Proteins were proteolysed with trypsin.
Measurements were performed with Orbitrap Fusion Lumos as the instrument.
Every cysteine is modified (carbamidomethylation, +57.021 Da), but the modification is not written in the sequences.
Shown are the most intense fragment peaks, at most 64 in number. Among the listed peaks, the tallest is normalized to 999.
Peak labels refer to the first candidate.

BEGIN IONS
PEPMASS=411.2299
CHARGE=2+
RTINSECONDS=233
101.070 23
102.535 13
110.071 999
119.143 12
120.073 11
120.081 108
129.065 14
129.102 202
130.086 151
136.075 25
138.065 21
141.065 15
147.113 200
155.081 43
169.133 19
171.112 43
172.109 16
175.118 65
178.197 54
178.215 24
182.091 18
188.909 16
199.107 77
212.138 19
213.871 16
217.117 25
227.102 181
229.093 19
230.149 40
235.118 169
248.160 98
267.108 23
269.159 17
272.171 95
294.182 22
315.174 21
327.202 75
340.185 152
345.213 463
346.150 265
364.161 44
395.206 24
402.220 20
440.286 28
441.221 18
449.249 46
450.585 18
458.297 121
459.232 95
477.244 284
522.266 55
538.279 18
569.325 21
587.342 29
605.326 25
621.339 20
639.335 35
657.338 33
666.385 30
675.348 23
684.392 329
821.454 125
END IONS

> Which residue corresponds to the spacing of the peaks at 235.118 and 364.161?
The distance between the peaks is 129.043, which fits the residue mass of glutamate (E), 129.043.

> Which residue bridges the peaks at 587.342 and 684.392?
The distance between the peaks is 97.050, which fits the residue mass of proline (P), 97.053.

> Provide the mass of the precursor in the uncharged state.
Take the m/z, subtract 1.00728, multiply what remains by 2, and you get 820.445 Da.

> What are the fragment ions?
  147.113 y1 +K
  248.160 y2 +T
  345.213 y3 +P
  458.297 y4 +L
  587.342 y5 +E
  684.392 y6 +P
  235.118 b2 +HP
  364.161 b3 +E
  477.244 b4 +L
  675.348 b6 +PT
  129.102 y1-H2O
  130.086 y1-NH3
  230.149 y2-H2O
  327.202 y3-H2O
  440.286 y4-H2O
  569.325 y5-H2O
  666.385 y6-H2O
  346.150 b3-H2O
  459.232 b4-H2O
  657.338 b6-H2O
  449.249 a4
  402.220 parent-H2O^2+
  821.454 parent
  171.112 int. PT-CO
  199.107 int. PT
  227.102 int. PE
  340.185 int. PEL
  110.071 immonium H

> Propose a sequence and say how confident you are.
1) HPELPTK [0.99]

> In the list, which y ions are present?
y1, y2, y3, y4, y5 and y6.

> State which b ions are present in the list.
b2, b3, b4 and b6.

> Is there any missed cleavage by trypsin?
It has none.